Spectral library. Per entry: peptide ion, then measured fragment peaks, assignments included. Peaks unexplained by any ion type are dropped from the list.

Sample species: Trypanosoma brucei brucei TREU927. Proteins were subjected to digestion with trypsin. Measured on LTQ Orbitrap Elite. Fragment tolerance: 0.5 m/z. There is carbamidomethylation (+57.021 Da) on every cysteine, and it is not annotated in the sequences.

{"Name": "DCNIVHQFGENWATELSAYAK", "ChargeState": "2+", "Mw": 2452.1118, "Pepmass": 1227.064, "peakList": {"503.25": [24, "b4"], "539.29": [20, "y5"], "652.41": [24, "y6"], "739.40": [37, "b6"], "781.42": [24, "y7"], "867.46": [50, "b7"], "882.37": [46, "y8"], "926.63": [100, "y16++"], "953.54": [48, "y9"], "1014.55": [41, "b8"], "1015.63": [30, "b8 isotope"], "1071.45": [19, "b9"], "1139.62": [21, "y10"], "1169.95": [84, "y20++"], "1182.58": [23, "b10-H2O"], "1200.65": [28, "b10"], "1253.64": [24, "y11"], "1439.66": [58, "y13"], "1440.79": [28, "y13 isotope"], "1500.72": [36, "b12"], "1501.75": [36, "b12 isotope"], "1571.74": [30, "b13"], "1586.66": [90, "y14"], "1587.76": [82, "y14 isotope"], "1654.82": [19, "b14-H2O"], "1697.86": [28, "y15-NH3"], "1698.79": [20, "y15-NH3 isotope"], "1714.88": [34, "y15"], "1801.71": [23, "b15"], "1802.74": [26, "b15 isotope"], "1851.85": [63, "y16"], "1852.90": [74, "y16 isotope"]}}
Posterior probability: 0.99